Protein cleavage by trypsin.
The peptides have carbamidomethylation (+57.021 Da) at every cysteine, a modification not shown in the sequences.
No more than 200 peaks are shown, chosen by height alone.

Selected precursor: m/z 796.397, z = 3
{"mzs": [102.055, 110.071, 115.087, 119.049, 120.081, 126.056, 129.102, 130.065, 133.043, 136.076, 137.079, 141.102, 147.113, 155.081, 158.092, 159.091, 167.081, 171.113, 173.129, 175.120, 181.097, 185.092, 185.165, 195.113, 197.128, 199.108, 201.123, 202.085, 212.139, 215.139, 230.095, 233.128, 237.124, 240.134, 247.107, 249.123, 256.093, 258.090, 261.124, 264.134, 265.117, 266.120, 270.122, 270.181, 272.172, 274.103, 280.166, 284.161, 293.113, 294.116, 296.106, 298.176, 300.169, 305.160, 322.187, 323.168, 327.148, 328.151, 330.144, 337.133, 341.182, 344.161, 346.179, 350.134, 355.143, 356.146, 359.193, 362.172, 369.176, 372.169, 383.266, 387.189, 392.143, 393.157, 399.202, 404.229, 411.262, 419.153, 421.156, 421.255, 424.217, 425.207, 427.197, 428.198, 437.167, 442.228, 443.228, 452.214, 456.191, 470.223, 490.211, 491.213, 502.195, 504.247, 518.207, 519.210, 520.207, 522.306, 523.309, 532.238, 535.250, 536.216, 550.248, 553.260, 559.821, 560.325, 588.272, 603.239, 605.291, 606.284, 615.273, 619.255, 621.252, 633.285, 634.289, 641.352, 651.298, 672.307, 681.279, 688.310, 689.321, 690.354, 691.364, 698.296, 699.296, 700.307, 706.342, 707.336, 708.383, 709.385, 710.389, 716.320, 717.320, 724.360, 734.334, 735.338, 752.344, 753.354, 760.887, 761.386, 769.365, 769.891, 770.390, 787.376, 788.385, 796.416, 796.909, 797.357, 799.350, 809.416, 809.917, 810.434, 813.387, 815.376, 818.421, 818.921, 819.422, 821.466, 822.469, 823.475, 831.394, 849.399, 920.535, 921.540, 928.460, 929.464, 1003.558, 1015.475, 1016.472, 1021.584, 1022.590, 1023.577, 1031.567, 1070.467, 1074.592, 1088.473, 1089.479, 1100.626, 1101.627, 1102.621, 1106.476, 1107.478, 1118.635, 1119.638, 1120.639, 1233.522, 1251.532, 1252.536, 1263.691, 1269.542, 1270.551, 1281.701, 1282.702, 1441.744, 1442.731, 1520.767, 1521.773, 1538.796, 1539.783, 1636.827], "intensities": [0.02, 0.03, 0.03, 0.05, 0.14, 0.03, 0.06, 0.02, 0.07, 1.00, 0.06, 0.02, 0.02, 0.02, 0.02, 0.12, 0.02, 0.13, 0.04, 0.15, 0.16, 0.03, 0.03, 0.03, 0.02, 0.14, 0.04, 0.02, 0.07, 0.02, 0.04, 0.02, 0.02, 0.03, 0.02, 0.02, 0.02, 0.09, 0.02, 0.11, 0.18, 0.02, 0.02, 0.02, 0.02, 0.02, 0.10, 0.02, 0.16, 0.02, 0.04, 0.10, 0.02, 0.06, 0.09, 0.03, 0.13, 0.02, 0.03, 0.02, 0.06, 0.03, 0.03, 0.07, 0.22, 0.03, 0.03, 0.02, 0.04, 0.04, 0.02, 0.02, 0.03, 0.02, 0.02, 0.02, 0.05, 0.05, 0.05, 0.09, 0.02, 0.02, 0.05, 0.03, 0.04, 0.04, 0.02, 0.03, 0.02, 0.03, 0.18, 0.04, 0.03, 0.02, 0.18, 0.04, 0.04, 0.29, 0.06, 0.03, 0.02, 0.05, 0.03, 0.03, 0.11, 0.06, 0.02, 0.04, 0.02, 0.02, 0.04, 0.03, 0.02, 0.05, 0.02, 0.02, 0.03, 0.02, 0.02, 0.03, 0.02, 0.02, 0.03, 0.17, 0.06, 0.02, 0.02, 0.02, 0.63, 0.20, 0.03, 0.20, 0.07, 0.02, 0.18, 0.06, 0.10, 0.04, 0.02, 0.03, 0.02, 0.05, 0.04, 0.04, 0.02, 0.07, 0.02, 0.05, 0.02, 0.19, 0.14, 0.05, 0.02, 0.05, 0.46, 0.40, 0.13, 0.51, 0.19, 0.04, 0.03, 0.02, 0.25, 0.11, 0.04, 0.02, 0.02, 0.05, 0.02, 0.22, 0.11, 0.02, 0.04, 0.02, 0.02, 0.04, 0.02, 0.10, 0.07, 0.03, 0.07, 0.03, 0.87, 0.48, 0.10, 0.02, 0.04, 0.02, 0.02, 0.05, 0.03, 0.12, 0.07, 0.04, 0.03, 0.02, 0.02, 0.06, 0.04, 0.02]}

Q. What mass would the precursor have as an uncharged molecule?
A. Multiplying (m/z − 1.00728) by 3 gives a neutral mass of 2386.169 Da.

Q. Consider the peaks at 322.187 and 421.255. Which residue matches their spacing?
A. Taking the difference yields 99.068, in agreement with valine (V), residue mass 99.068.

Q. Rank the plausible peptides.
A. YEGSLTTPPCYPTVLWTVFR
Confidence in the match: very strong

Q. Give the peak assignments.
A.
- 102.055: imm(E)
- 120.081: imm(F)
- 133.043: imm(C(cam))
- 136.076: imm(Y)
- 137.079: imm(Y) M+1
- 158.092: y1-NH3
- 159.091: imm(W)
- 171.113: int TP-CO
- 173.129: int SL-CO
- 175.120: y1
- 181.097: int TP-H2O
- 195.113: int PP
- 197.128: int LT-H2O
- 199.108: int TP
- 201.123: int SL
- 215.139: int LT
- 230.095: int PC-CO
- 233.128: int YP-CO
- 256.093: int EGS-H2O
- 258.090: int PC
- 261.124: int YP
- 265.117: a2
- 266.120: a2 M+1
- 274.103: int EGS
- 280.166: int PTV-H2O
- 293.113: b2
- 294.116: b2 M+1
- 298.176: int PTV
- 300.169: int LW
- 305.160: y2-NH3
- 322.187: y2
- 344.161: int YPT-H2O
- 346.179: y5-NH3++
- 350.134: b3
- 355.143: int PPC
- 356.146: int PPC M+1
- 359.193: int GSLT
- 362.172: int YPT
- 387.189: int EGSL
- 404.229: y3-NH3
- 411.262: int PTVL
- 419.153: b4-H2O
- 421.156: int PCY
- 421.255: y3
- 437.167: b4
- 456.191: int TPPC
- 518.207: int PPCY
- 519.210: int PPCY M+1
- 522.306: y4
- 523.309: y4 M+1
- 532.238: b5-H2O
- 550.248: b5
- 559.821: y9++
- 560.325: y9++ M+1
- 619.255: int PCYPT
- 633.285: b6-H2O
- 634.289: b6-H2O M+1
- 641.352: y10++
- 651.298: b6
- 708.383: y5
- 709.385: y5 M+1
- 710.389: y5 M+2
- 734.334: b7-H2O
- 735.338: b7-H2O M+1
- 752.344: b7
- 753.354: b7 M+1
- 760.887: y12-H2O++
- 761.386: y12-NH3++
- 769.891: y12++
- 770.390: y12++ M+1
- 809.416: y13-H2O++
- 809.917: y13-H2O++ M+1
- 818.421: y13++
- 818.921: y13++ M+1
- 819.422: y13++ M+2
- 821.466: y6
- 822.469: y6 M+1
- 823.475: y6 M+2
- 831.394: b8-H2O
- 849.399: b8
- 920.535: y7
- 921.540: y7 M+1
- 1021.584: y8
- 1022.590: y8 M+1
- 1088.473: b10-H2O
- 1089.479: b10-H2O M+1
- 1100.626: y9-H2O
- 1101.627: y9-H2O M+1
- 1102.621: y9-H2O M+2
- 1106.476: b10
- 1107.478: b10 M+1
- 1118.635: y9
- 1119.638: y9 M+1
- 1120.639: y9 M+2
- 1251.532: b11-H2O
- 1252.536: b11-H2O M+1
- 1263.691: y10-H2O
- 1269.542: b11
- 1270.551: b11 M+1
- 1281.701: y10
- 1282.702: y10 M+1
- 1520.767: y12-H2O
- 1521.773: y12-H2O M+1